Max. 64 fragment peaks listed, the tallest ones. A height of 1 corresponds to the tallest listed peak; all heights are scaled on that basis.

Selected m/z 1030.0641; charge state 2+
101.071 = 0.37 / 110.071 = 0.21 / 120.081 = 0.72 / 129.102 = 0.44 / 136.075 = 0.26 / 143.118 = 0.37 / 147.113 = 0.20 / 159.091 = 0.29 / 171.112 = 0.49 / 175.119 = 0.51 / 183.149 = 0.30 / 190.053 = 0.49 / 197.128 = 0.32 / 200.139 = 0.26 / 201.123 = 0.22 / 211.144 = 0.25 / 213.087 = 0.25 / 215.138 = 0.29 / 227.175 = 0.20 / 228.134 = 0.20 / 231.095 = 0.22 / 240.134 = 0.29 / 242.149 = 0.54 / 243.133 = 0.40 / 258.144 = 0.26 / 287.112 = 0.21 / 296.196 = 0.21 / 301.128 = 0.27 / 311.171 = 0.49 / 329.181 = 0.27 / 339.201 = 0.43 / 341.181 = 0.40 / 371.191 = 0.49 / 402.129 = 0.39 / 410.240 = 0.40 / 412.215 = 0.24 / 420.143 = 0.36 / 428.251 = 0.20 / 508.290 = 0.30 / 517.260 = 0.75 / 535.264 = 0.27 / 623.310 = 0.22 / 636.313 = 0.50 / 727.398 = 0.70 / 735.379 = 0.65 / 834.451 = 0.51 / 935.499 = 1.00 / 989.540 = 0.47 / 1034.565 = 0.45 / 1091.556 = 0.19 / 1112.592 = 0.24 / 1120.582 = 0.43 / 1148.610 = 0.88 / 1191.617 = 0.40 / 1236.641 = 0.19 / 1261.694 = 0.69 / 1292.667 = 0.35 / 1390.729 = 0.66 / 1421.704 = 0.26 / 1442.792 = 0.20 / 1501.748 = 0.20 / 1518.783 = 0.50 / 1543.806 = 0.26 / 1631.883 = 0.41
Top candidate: GIASVLQELNVTVVTSLC(+57.02)R 99%
Formula: C88H155N25O29S; Theoretical neutral mass: 2058.1143 Da; Bonds covered: 15 of 18; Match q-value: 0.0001; Protein's organism: Homo sapiens
Identified fragments: y1 +R = 175.119 | y4 +SLC(+57.02) = 535.264 | y5 +T = 636.313 | y6 +V = 735.379 | y7 +V = 834.451 | y8 +T = 935.499 | y9 +V = 1034.565 | y10 +N = 1148.610 | y11 +L = 1261.694 | y12 +E = 1390.729 | y13 +Q = 1518.783 | y14 +L = 1631.883 | b2 +GI = 171.112 | b3 +A = 242.149 | b4 +S = 329.181 | b5 +V = 428.251 | y4-18 = 517.260 | y13-17 = 1501.748 | b4-18 = 311.171 | b5-18 = 410.240 | a2 = 143.118 | LN-28 internal = 200.139 | VT internal = 201.123 | EL-28 internal = 215.138 | LN internal = 228.134 | ASV-18 internal = 240.134 | EL internal = 243.133 | ASV internal = 258.144 | LQE internal = 371.191 | imm Q = 101.071

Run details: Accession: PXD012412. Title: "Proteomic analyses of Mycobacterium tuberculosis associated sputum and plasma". Organisms in this study: Mycobacterium tuberculosis and Homo sapiens. Experimental condition: extract: FASP tryptic digest. Digestion of the proteins employed trypsin. Measured on Q Exactive (HCD).